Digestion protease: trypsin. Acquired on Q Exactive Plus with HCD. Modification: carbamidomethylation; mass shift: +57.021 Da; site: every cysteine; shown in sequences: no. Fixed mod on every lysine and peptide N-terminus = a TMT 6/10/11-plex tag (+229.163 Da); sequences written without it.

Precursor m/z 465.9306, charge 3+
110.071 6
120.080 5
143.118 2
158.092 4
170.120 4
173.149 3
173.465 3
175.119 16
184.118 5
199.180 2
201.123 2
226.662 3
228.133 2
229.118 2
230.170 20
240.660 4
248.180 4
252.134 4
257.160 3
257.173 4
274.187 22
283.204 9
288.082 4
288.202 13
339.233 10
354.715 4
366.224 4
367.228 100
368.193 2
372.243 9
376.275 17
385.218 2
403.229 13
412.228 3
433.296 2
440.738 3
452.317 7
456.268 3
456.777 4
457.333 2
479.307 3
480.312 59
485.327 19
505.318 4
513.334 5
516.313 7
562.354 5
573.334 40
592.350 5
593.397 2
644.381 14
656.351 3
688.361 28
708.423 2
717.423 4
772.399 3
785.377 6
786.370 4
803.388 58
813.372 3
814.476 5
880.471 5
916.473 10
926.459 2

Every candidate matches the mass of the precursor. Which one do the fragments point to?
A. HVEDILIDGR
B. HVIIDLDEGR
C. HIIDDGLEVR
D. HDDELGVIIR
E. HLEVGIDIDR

C fits best. b and y ions matched to peaks: 5 for A, 3 for B, 18 for C, 4 for D and 10 for E.

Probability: 99%
Annotation:
* 110.071 = imm H
* 158.092 = y1-17
* 175.119 = y1
* 184.118 = b1(2+)
* 201.123 = internal ID-28
* 229.118 = internal ID
* 230.170 = whole tag
* 240.660 = b2(2+)
* 257.160 = y2-17
* 274.187 = y2
* 288.082 = internal DDG
* 339.233 = a1
* 354.715 = b4(2+)
* 367.228 = b1
* 385.218 = y3-18
* 403.229 = y3
* 412.228 = b5(2+)
* 440.738 = b6(2+)
* 452.317 = a2
* 480.312 = b2
* 516.313 = y4
* 573.334 = y5
* 593.397 = b3
* 688.361 = y6
* 708.423 = b4
* 785.377 = y7-18
* 803.388 = y7
* 880.471 = b6
* 916.473 = y8